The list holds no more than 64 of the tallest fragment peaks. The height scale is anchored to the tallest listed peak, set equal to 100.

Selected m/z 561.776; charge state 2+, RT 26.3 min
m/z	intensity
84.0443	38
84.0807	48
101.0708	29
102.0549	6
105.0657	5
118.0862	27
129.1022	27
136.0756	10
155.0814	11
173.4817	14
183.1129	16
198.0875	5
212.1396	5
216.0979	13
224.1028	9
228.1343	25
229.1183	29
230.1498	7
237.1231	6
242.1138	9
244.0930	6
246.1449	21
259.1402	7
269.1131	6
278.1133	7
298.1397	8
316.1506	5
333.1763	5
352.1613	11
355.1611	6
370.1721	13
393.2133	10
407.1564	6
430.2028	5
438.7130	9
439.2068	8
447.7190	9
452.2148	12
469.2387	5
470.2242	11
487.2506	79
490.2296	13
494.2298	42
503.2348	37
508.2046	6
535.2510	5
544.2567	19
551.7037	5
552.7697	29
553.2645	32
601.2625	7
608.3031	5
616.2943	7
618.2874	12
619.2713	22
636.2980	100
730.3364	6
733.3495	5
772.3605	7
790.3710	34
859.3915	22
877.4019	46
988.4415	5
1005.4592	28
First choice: KTYNEPGSQV
Confidence in the match: 99%
Modifications: none
Molecular formula: C48H75N13O18
Matched intensity: 84%
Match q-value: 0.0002
Protein match: Protein polybromo-1 (PBRM1, Q86U86)
Protein positions: 260-269
Measured neutral mass: 1121.537 Da
Peak assignments: [(118.0862, "y_1"), (246.1449, "y_2"), (333.1763, "y_3"), (487.2506, "y_5"), (616.2943, "y_6"), (730.3364, "y_7"), (230.1498, "b_2"), (393.2133, "b_3"), (636.2980, "b_5"), (733.3495, "b_6"), (790.3710, "b_7"), (877.4019, "b_8"), (439.2068, "b_8^2"), (1005.4592, "b_9"), (503.2348, "b_9^2"), (228.1343, "y_2-H2O"), (229.1183, "y_2-NH3"), (316.1506, "y_3-NH3"), (469.2387, "y_5-H2O"), (470.2242, "y_5-NH3"), (212.1396, "b_2-H2O"), (490.2296, "b_4-NH3"), (618.2874, "b_5-H2O"), (619.2713, "b_5-NH3"), (772.3605, "b_7-H2O"), (859.3915, "b_8-H2O"), (430.2028, "b_8-H2O^2"), (988.4415, "b_9-NH3"), (494.2298, "b_9-H2O^2"), (608.3031, "a_5"), (552.7697, "prec-H2O^2"), (553.2645, "prec-NH3^2"), (155.0814, "int. PG"), (198.0875, "int. SQ-H2O"), (216.0979, "int. SQ"), (224.1028, "int. PGS-H2O"), (242.1138, "int. PGS"), (244.0930, "int. NE"), (278.1133, "int. YN"), (370.1721, "int. PGSQ"), (407.1564, "int. YNE"), (508.2046, "int. TYNE"), (84.0443, "immonium E-H2O"), (84.0807, "immonium K-NH3"), (101.0708, "immonium Q"), (102.0549, "immonium E"), (136.0756, "immonium Y")]

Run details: Material from Homo sapiens was analysed. Recorded for this sample: run type: fraction series; strain: SK-N-MC expressing HLA-A*02:01; material: cells; health: Ewing sarcoma; treatment: interferon gamma; dose: 100 IU/mL; time: 24 h; extract: HLA class I peptides (bb7.2 immunoprecipitation); fraction: 9. Keep in mind that nobody digested this sample with a protease before measuring it. Peptides were fragmented with HCD and the spectra were recorded on Orbitrap Fusion.